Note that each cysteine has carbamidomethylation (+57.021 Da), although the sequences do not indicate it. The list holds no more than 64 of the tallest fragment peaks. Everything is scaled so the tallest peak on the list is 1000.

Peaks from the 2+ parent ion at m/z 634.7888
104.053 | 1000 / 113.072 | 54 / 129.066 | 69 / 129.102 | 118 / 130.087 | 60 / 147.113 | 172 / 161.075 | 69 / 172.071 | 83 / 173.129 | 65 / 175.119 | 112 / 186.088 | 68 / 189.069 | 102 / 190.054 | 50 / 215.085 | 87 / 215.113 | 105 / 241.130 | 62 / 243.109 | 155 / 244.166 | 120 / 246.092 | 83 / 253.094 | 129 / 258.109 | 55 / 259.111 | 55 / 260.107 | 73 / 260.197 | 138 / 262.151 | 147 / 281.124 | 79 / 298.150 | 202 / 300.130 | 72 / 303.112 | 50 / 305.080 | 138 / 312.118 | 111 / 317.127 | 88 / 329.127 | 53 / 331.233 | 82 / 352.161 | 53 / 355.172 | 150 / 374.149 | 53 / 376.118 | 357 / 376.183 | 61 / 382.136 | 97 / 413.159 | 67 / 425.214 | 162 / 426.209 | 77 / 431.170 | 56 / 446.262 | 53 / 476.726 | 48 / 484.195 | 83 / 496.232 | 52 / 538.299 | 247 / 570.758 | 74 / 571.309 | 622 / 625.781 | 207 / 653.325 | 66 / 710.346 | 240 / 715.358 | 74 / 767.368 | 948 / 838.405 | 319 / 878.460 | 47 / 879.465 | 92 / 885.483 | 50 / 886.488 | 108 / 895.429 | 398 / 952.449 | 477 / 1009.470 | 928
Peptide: AGMGGGAGGDLYSR 0.99
PTMs: none
Calculated monoisotopic mass: 1267.5615 Da
Precursor mass error: +1.2 ppm
Share of listed intensity explained: 63%
Backbone bonds with an ion: 12 of 13
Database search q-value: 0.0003
Species: Psylliodes chrysocephalus
Measured neutral mass: 1267.563 Da
Labelled peaks:
| m/z | ion |
|---|---|
| 104.053 | M immonium |
| 767.368 | y7 |
| 1009.470 | y11 |
| 952.449 | y10 |
| 895.429 | y9 |
| 838.405 | y8 |
| 538.299 | y4 |
| 710.346 | y6 |
| 625.781 | precursor-H2O++ |
| 425.214 | y3 |
| 243.109 | GGGA internal |
| 262.151 | y2 |
| 175.119 | y1 |
| 189.069 | GM internal |
| 317.127 | b4 |
| 484.195 | b7-H2O |
| 246.092 | GMG internal |
| 172.071 | GGG internal |
| 570.758 | y12++ |
| 260.107 | b3 |
| 161.075 | GM-CO internal |
| 129.066 | b2 |
| 186.088 | GGA internal |
| 413.159 | b6-H2O |
| 653.325 | y5 |
| 431.170 | b6 |
| 374.149 | b5 |
| 496.232 | y11-H2O++ |
| 303.112 | GMGG internal |
| 476.726 | y10++ |

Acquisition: In terms of species, the sample is from Psylliodes chrysocephalus. Recorded for this sample: material: whole body, adult females (pool of 4). Digestion protease: trypsin. Instrument used: Q Exactive. Fragmentation used: HCD.